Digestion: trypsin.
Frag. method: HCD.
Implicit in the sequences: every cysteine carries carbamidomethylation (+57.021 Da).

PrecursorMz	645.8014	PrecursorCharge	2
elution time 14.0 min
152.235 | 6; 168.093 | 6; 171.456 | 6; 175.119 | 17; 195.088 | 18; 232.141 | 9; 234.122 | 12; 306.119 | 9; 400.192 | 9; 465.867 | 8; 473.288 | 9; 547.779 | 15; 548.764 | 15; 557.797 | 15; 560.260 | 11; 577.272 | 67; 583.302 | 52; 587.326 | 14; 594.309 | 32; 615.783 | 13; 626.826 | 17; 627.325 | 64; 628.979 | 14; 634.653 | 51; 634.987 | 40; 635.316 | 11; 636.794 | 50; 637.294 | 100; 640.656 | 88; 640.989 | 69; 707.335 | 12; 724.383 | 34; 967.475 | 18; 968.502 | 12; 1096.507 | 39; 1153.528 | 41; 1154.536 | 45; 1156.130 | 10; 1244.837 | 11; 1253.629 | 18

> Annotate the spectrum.
ion	m/z
y1	175.119
b2	195.088
y2	232.141
b3-H2O	306.119
y4	473.288
y9^2	548.764
y10^2	577.272
y5	587.326
precursor-H2O^2	636.794
precursor-NH3^2	637.294
y6	724.383
y8	967.475
y9	1096.507
y10	1153.528
y10 13C	1154.536

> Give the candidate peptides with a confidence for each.
1) HGENEHNLQGR 99%

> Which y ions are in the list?
y1, y2, y4, y5, y6, y8, y9 and y10.

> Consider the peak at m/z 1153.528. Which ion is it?
The signal at m/z 1153.528 corresponds to y10, namely the last 10 residues (GENEHNLQGR), charge 1+.